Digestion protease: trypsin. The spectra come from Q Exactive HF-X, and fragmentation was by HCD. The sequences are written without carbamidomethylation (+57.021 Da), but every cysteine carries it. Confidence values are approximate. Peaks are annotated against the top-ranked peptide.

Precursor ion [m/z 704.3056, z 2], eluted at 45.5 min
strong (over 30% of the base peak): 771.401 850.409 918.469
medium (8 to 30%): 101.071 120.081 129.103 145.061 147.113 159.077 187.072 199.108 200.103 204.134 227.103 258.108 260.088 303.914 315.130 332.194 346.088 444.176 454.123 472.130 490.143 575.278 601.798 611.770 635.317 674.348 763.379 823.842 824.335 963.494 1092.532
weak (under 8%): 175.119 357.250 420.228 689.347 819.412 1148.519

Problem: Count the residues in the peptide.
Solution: Residues: 13.

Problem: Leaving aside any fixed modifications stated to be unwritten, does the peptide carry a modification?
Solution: Yes, it is modified: deamidation on N4.

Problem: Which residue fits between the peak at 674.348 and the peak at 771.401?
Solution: Observed 97.053, residue mass 97.053, matched to proline (P).

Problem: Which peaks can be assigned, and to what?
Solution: 147.113 -> y1, 204.134 -> y2, 332.194 -> y3, 575.278 -> y5, 674.348 -> y6, 771.401 -> y7, 918.469 -> y8, 1148.519 -> y10, 145.061 -> b2, 260.088 -> b3, 490.143 -> b5, 129.103 -> y1-H2O, 472.130 -> b5-H2O, 258.108 -> int EQ, 315.130 -> int EQG, 346.088 -> int DN[+0.9840]D, 101.071 -> Imm-Q, 120.081 -> Imm-F

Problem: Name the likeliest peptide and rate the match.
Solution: SGDN[+0.9840]DFPVNEQGK - confident, 98%

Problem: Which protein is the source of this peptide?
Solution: Aldo-keto reductase family 1 member C13 (Akr1c13, Q8VC28), residues 124 to 136.